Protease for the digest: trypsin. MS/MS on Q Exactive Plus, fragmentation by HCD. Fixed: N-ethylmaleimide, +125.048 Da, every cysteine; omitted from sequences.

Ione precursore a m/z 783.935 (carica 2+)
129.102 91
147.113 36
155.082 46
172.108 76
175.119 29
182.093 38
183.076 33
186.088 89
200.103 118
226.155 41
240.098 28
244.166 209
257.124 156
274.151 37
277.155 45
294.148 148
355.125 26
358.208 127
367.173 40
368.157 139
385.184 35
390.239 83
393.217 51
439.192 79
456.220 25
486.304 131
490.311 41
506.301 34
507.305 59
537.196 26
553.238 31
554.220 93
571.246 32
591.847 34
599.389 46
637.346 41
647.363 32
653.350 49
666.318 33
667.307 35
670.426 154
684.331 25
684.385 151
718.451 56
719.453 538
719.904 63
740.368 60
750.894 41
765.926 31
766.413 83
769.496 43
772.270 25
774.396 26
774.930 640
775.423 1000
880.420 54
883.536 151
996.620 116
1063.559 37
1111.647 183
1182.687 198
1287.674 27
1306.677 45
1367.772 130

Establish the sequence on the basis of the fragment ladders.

Precursor record: m/z 783.935 | charge 2+ | neutral mass 1565.855 Da.

y series, C-terminal end first, starting from the mass of water plus a proton (19.018):
y1 147.113: +128.095 = K
y2 244.166: +97.053 = P
y3 358.208: +114.042 = N
y4 486.304: +128.096 = K
y5 599.389: +113.085 = L/I
y6 670.426: +71.037 = A
y7 769.496: +99.070 = V
y8 883.536: +114.040 = N
y9 996.620: +113.084 = L/I
y10 1111.647: +115.027 = D
y11 1182.687: +71.040 = A
y13 1367.772: +185.085 = maybe A + N, or G + Q; order not shown
From the last y ion to the intact peptide (MH+): 199.09 = maybe A + Q; order not shown

Here is the b series, read from the N-terminus and starting from a proton (1.007):
b2 200.103: +199.096 = maybe A + Q; order not shown
b3 257.124: +57.021 = G
b4 385.184: +128.060 = Q
b5 456.220: +71.036 = A
b6 571.246: +115.026 = D
b7 684.331: +113.085 = L/I

Putting the steps together: {199.096}GQADLNVALKNPK. This is not a full sequence. Read L as L or I.

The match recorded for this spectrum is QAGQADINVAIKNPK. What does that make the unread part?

- QA: calculated 199.096, observed 199.096
Whole peptide: calculated 1565.853 Da, measured 1565.855.

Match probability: 0.99
What each peak is: y1-H2O = 129.102, y1 = 147.113, a2 = 172.108, b2-H2O = 182.093, b2-NH3 = 183.076, int(GQ) = 186.088, b2 = 200.103, y2-H2O = 226.155, b3-NH3 = 240.098, y2 = 244.166, b3 = 257.124, y3 = 358.208, b4-H2O = 367.173, b4-NH3 = 368.157, b4 = 385.184, b5-NH3 = 439.192, b5 = 456.220, y4 = 486.304, b6-H2O = 553.238, b6-NH3 = 554.220, b6 = 571.246, y11²⁺ = 591.847, y5 = 599.389, y12-NH3²⁺ = 647.363, b13-H2O²⁺ = 653.350, b7-H2O = 666.318, b7-NH3 = 667.307, y6 = 670.426, b7 = 684.331, y13²⁺ = 684.385, y14²⁺ = 719.904, y7 = 769.496, precursor-H2O²⁺ = 774.930, precursor-NH3²⁺ = 775.423, b9-NH3 = 880.420, y8 = 883.536, y9 = 996.620, b11-H2O = 1063.559, y10 = 1111.647, y11 = 1182.687, b13-NH3 = 1306.677, y13 = 1367.772